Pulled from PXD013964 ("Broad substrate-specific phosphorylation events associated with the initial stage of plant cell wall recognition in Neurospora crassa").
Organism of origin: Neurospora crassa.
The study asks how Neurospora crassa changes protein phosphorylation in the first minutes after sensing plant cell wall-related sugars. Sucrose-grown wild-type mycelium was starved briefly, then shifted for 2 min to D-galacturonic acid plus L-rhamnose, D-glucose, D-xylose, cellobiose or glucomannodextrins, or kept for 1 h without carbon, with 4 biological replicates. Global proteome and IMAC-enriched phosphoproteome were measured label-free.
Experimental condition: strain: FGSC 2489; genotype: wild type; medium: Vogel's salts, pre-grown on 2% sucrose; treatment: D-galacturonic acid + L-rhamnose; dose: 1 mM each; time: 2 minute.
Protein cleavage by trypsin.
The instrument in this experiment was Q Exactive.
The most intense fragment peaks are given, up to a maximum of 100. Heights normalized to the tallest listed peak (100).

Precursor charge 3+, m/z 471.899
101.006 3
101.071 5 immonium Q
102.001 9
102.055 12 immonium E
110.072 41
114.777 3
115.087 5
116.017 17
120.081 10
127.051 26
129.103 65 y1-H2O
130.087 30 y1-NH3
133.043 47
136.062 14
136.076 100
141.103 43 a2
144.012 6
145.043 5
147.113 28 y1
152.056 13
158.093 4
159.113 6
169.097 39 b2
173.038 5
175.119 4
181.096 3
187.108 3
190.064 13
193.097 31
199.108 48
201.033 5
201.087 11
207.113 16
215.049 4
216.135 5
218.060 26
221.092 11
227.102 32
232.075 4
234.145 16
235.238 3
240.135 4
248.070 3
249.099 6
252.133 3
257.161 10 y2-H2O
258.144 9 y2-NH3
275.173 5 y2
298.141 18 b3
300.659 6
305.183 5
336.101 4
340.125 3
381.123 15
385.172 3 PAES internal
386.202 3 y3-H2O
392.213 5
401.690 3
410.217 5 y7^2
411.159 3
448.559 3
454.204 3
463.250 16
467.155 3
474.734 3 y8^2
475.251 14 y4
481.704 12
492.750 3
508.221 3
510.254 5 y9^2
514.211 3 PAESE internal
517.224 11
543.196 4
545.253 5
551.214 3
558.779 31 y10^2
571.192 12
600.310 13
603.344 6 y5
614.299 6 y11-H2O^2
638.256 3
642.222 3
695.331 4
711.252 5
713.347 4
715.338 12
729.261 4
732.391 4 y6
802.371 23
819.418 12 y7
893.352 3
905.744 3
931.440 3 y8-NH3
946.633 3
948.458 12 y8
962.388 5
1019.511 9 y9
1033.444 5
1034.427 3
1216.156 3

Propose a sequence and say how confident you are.
- APEPAESEKAEQK | very strong, 99%

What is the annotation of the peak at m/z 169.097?
m/z 169.097 corresponds to b2, i.e. the first 2 residues (AP), charge 1+.

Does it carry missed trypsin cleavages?
1 missed: after K9.